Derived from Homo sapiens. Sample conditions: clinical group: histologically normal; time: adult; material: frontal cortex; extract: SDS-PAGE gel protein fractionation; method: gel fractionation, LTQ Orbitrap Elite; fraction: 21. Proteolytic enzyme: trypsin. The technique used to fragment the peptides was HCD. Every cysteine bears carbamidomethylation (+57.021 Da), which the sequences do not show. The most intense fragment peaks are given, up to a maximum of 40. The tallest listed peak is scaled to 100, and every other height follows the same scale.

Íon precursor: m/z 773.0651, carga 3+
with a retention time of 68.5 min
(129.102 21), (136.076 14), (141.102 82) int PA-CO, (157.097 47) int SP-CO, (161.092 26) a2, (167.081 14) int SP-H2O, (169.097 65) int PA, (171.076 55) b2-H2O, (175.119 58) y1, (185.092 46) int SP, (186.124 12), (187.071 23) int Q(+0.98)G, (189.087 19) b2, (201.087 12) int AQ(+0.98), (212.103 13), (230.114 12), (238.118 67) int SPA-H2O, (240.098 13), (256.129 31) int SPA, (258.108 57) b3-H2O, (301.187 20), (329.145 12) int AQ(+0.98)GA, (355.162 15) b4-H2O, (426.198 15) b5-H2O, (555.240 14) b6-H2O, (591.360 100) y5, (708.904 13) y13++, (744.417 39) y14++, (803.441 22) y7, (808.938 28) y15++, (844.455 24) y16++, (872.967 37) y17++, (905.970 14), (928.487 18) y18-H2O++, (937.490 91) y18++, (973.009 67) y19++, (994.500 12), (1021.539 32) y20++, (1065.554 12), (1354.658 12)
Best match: TSSPAQ(+0.98)GAEASVSALRPDLGFVR (prob. 99%)
Modifications: deamidation on Q6
Elemental formula: C99H161N29O35
Precursor mass error: +1.1 ppm
Bonds covered: 12 of 22
Observed mass: 2316.173 Da